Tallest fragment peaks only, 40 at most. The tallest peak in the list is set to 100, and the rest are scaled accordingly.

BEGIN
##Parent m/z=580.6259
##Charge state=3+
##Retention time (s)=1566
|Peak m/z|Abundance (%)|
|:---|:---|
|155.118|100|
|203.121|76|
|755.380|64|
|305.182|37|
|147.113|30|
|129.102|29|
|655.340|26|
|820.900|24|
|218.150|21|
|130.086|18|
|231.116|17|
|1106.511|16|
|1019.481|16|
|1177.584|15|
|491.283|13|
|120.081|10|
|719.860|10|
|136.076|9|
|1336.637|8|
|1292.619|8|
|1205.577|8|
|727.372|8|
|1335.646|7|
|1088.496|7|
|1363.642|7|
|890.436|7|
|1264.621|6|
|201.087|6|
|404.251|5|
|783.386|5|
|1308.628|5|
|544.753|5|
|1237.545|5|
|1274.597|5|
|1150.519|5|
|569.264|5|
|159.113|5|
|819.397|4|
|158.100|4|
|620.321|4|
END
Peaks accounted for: y1 at 147.113; y2 at 218.150; y3 at 305.182; y4 at 404.251; y5 at 491.283; y6 at 620.321; y7 at 783.386; y11 2+ at 655.340; y12 2+ at 719.860; y13 2+ at 755.380; y14 2+ at 820.900; b2 at 231.116; y1-H2O at 129.102; y1-NH3 at 130.086; a2 at 203.121; internal AE at 201.087; immonium Y at 136.076
Call: VMAEIREQYESVSAK (0.99)
Chemical formula: C74H122N20O26S; Theoretical neutral mass: 1738.8560 Da; Precursor mass error: -0.1 ppm; Matched intensity: 60%; Measured neutral mass: 1738.856 Da; Residues the ladder does not order: I5-Q8

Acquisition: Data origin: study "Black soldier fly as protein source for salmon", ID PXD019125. The sample was sourced from Salmo salar. Sample conditions: material: skin mucus; time: 7 weeks of feeding. Proteolysis was carried out with trypsin. Note that the data were acquired on Q Exactive with HCD fragmentation.